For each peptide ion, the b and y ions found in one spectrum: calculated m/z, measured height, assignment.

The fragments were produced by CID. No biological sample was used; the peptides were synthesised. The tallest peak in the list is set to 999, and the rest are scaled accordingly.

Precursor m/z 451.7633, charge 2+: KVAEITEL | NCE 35
132.102:110 [y1] 214.629:10 [b4(2+)] 228.171:40 [b2] 261.145:160 [y2] 299.208:90 [b3] 321.695:40 [b6(2+)] 362.192:729 [y3] 386.216:190 [b7(2+)] 428.250:300 [b4] 475.276:240 [y4]
541.334:859 [b5] 604.319:120 [y5] 642.382:390 [b6] 675.356:50 [y6] 771.425:999 [b7] 774.424:20 [y7]

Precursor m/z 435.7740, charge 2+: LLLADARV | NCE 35
227.175:450 [b2] 322.690:100 [y6(2+)] 340.259:140 [b3] 345.224:80 [y3] 377.235:100 [b7(2+)] 379.232:20 [y7(2+)] 411.297:70 [b4] 460.251:150 [y4] 526.324:30 [b5] 531.289:320 [y5]
644.373:999 [y6] 753.462:30 [b7] 757.457:20 [y7]

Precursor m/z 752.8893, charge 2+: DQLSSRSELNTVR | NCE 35
244.093:20 [b2] 357.177:10 [b3] 489.278:10 [y4] 574.805:10 [y10(2+)] 602.362:80 [y5] 631.347:20 [y11(2+)] 687.342:60 [b6] 695.376:999 [y12(2+)] 731.405:80 [y6] 818.437:50 [y7]
903.417:50 [b8] 1016.501:20 [b9] 1130.544:20 [b10] 1231.591:20 [b11] 1330.660:30 [b12]

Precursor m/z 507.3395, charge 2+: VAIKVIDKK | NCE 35
147.113:40 [y1] 171.113:20 [b2] 275.208:539 [y2] 284.197:20 [b3] 365.745:20 [y6(2+)] 390.235:20 [y3] 412.292:40 [b4] 422.287:90 [y7(2+)] 434.287:10 [b8(2+)] 457.805:60 [y8(2+)]
511.360:40 [b5] 602.387:100 [y5] 624.444:70 [b6] 730.482:80 [y6] 739.471:999 [b7] 843.566:40 [y7] 867.566:150 [b8]

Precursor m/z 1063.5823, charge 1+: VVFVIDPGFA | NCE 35
346.213:20 [b3] 391.198:100 [y4] 445.281:60 [b4] 506.225:60 [y5] 558.365:110 [b5] 619.309:30 [y6] 673.392:360 [b6] 718.377:20 [y7] 827.466:100 [b8] 865.445:40 [y8]
974.535:999 [b9]

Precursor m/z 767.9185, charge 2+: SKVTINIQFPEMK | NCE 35
278.153:285 [y2] 315.203:143 [b3] 322.192:190 [b6(2+)] 390.191:95 [y6(2+)] 407.196:95 [y3] 416.250:238 [b4] 442.764:95 [b8(2+)] 446.733:48 [y7(2+)] 504.249:666 [y4] 516.298:95 [b9(2+)]
529.334:333 [b5] 560.297:95 [y9(2+)] 564.824:190 [b10(2+)] 629.346:285 [b11(2+)] 643.377:190 [b6] 651.317:523 [y5] 660.355:238 [y11(2+)] 694.866:380 [b12(2+)] 724.403:904 [y12(2+)] 756.461:428 [b7]
779.376:238 [y6] 884.520:143 [b8] 892.460:285 [y7] 1006.503:856 [y8] 1031.588:476 [b9] 1119.587:428 [y9] 1128.641:95 [b10] 1220.634:999 [y10] 1257.684:333 [b11] 1319.703:523 [y11]
1388.724:143 [b12]

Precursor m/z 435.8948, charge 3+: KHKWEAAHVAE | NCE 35
148.060:220 [y1] 219.098:200 [y2] 263.635:10 [y5(2+)] 266.161:60 [b2] 290.671:10 [b4(2+)] 318.166:50 [y3] 355.193:50 [b5(2+)] 363.674:250 [y7(2+)] 390.711:20 [b6(2+)] 394.256:30 [b3]
426.230:100 [b7(2+)] 455.225:10 [y4] 456.714:20 [y8(2+)] 494.759:270 [b8(2+)] 520.762:50 [y9(2+)] 526.262:40 [y5] 544.293:360 [b9(2+)] 580.335:989 [b4] 589.291:999 [y10(2+)] 597.299:50 [y6]
726.342:20 [y7] 851.452:10 [b7] 912.421:30 [y8]

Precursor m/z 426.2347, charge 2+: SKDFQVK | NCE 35
147.113:40 [y1] 216.134:160 [b2] 246.181:40 [y2] 331.161:70 [b3] 374.240:60 [y3] 382.719:100 [y6(2+)] 478.230:10 [b4] 521.308:220 [y4] 606.288:20 [b5] 636.335:999 [y5]
705.357:100 [b6]

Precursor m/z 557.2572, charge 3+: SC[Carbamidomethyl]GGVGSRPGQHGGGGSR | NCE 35
248.070:60 [b2] 305.091:10 [b3] 314.152:30 [y7(2+)] 362.113:20 [b4] 433.215:60 [y5] 455.218:60 [y10(2+)] 461.181:60 [b5] 490.237:60 [y6] 522.238:20 [b11(2+)] 533.268:30 [y11(2+)]
576.784:100 [y12(2+)] 590.767:30 [b12(2+)] 605.235:410 [b7] 619.278:20 [b13(2+)] 627.296:20 [y7] 654.829:70 [y14(2+)] 683.340:160 [y15(2+)] 711.851:999 [y16(2+)] 761.336:20 [b8] 1043.469:10 [b11]

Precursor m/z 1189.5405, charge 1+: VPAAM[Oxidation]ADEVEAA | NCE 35
557.275:60 [b6] 633.273:10 [y6] 672.302:90 [b7] 801.345:360 [b8] 851.345:20 [y8] 900.413:629 [b9] 922.382:20 [y9] 993.419:20 [y10] 1029.456:739 [b10] 1090.472:60 [y11]
1100.493:999 [b11]

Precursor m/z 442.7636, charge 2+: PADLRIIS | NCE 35
169.097:140 [b2] 219.134:10 [y2] 277.158:40 [b5(2+)] 284.124:160 [b3] 301.205:20 [y5(2+)] 332.218:20 [y3] 333.700:260 [b6(2+)] 358.719:50 [y6(2+)] 390.242:999 [b7(2+)] 394.237:80 [y7(2+)]
397.208:190 [b4] 488.319:70 [y4] 553.309:50 [b5] 601.403:100 [y5] 666.393:210 [b6] 716.430:360 [y6] 779.477:50 [b7] 787.467:150 [y7]

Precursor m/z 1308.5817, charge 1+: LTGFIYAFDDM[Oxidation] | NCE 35
419.229:50 [b4] 532.313:60 [b5] 543.176:180 [y4] 614.213:490 [y5] 695.376:240 [b6] 766.413:549 [b7] 777.276:699 [y6] 890.360:260 [y7] 913.482:689 [b8] 1028.509:500 [b9]
1037.428:130 [y8] 1094.450:200 [y9] 1143.536:999 [b10] 1195.498:140 [y10]